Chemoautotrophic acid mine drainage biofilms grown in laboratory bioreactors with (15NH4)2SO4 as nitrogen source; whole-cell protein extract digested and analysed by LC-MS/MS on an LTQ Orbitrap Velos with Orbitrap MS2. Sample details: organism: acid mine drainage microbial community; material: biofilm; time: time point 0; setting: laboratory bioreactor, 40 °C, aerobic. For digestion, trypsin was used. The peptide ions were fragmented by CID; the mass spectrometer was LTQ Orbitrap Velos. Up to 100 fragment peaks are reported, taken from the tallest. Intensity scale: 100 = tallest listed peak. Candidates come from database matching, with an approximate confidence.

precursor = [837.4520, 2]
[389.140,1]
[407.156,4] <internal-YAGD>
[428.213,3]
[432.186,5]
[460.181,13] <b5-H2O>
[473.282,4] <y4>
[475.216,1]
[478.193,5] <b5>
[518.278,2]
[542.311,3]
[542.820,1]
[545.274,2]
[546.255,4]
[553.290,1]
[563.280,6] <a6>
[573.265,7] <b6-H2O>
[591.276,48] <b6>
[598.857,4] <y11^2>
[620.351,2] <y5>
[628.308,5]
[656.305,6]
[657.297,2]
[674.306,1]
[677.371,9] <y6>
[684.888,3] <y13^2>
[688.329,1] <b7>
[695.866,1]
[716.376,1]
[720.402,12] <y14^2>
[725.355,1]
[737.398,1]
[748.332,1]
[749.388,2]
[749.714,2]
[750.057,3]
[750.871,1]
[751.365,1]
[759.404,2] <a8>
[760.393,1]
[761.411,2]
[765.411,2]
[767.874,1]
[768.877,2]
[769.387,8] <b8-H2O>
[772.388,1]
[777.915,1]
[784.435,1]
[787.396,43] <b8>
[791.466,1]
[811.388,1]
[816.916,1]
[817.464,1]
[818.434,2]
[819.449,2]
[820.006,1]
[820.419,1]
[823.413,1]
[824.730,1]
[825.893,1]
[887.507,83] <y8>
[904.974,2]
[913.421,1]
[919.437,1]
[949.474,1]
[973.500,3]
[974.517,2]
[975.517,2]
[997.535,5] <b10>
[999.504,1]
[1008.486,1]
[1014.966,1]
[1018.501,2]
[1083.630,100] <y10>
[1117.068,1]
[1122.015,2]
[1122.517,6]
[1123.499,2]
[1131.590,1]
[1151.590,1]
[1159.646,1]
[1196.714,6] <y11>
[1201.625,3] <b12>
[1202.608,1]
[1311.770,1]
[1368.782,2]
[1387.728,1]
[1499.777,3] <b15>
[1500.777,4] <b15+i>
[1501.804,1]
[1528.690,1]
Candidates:
* AYAGDLPVPLGFNAIR	99%
PTMs: none; Chemical formula: C78H120N20O21; Calculated monoisotopic mass: 1672.8937 Da; Precursor error: -2.5 ppm; Bond coverage: 10 of 15; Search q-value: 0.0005; Neutral mass: 1672.889 Da; Residues the ladder does not order: A1-Y2, G4-D5, P9-L10, N13-I15